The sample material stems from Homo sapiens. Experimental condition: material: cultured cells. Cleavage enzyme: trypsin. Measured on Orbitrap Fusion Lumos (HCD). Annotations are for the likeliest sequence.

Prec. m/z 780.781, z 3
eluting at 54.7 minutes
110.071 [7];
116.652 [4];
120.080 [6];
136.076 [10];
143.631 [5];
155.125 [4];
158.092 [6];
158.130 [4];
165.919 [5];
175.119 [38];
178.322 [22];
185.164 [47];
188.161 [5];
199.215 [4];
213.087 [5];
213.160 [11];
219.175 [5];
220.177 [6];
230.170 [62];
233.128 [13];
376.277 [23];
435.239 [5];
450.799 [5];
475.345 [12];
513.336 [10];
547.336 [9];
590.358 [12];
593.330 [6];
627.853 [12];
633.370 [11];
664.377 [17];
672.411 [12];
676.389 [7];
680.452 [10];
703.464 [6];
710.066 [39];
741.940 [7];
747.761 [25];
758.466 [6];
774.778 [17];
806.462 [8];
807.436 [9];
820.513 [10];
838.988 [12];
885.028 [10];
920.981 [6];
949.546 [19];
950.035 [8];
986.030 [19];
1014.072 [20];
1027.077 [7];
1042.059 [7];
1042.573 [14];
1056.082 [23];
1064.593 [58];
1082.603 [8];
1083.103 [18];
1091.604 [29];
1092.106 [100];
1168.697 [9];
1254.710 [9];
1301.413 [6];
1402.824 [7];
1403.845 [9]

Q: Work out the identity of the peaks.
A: 120.080: immonium F | 158.092: y1-NH3 | 175.119: y1 | 185.164: a2 | 213.160: b2 | 230.170: tag ion | 633.370: y9-NH3^2+ | 664.377: y6 | 710.066: y14^3+ | 747.761: y15^3+ | 774.778: precursor-H2O^3+ | 820.513: y10^2+ | 838.988: b10^2+ | 885.028: y11^2+ | 949.546: y12^2+ | 1014.072: y13^2+ | 1027.077: b14^2+ | 1056.082: y14-NH3^2+ | 1064.593: y14^2+ | 1168.697: y8

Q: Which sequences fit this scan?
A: VITEEEK(tmt)NFK(tmt)AFASLR
Reliability: firm